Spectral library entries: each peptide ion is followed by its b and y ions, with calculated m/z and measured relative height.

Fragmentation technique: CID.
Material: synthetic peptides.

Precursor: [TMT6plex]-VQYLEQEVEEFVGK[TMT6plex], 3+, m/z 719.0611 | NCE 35
862.487  100 [b_5]
433.297  64 [y_2]
532.366  19 [y_3]
376.276  12 [y_1]
679.434  6 [y_4]
1218.657  6 [b_8]
1119.588  3 [b_7]
733.445  2 [b_4]
808.477  2 [y_5]
990.546  2 [b_6]
937.519  1 [y_6]

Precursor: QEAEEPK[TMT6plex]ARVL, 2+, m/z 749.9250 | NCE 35
621.374  100 [y_9(2+)]
456.813  71 [y_6(2+)]
684.284  67 [b_6]
685.896  52 [y_10(2+)]
521.274  48 [b_7(2+)]
912.619  48 [y_6]
634.843  38 [b_9(2+)]
458.188  14 [b_4]
585.856  14 [y_8(2+)]
1041.662  14 [y_7]
587.231  10 [b_5]
1241.741  10 [y_9]
387.271  5 [y_3]
1170.704  5 [y_8]

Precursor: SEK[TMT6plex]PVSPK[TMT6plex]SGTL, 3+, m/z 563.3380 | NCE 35
459.777  100 [y_7(2+)]
574.340  70 [b_3]
416.260  56 [y_6(2+)]
831.514  50 [y_6]
385.734  44 [b_5(2+)]
656.405  44 [b_8(2+)]
429.250  42 [b_6(2+)]
918.546  39 [y_7]
770.461  37 [b_5]
857.493  19 [b_6]
728.432  17 [b_10(2+)]
736.466  14 [y_10(2+)]
699.922  11 [b_9(2+)]
287.674  6 [b_3(2+)]
377.203  6 [y_4]
336.200  5 [b_4(2+)]
477.777  5 [b_7(2+)]
233.150  3 [y_2]
509.311  3 [y_8(2+)]
734.461  3 [y_5]
778.956  3 [b_11(2+)]
217.082  2 [b_2]
367.734  2 [y_5(2+)]
1114.667  2 [y_9]

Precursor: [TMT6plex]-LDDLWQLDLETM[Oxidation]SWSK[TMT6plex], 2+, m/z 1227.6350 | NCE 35
573.308  100 [b_3]
1113.545  79 [y_7]
1000.530  61 [b_6]
1341.656  43 [y_9]
872.472  36 [b_5]
1470.768  36 [b_10]
686.392  34 [b_4]
458.281  31 [b_2]
984.502  28 [y_6]
1228.641  28 [b_8]
736.419  25 [y_4]
1881.962  25 [y_13]
1454.740  20 [y_10]
1056.511  17 [y_15(2+)]
1582.798  17 [y_11]
463.308  16 [y_2]
376.276  14 [y_1]
884.943  14 [y_12(2+)]
1768.878  14 [y_12]
998.998  13 [y_14(2+)]
883.455  12 [y_5]
1996.989  11 [y_14]
1571.815  10 [b_11]
649.387  9 [y_3]
671.332  7 [y_9(2+)]
941.485  7 [y_13(2+)]
1718.851  4 [b_12]
1805.883  4 [b_13]
343.254  3 [b_1]
727.874  2 [y_10(2+)]
1991.962  2 [b_14]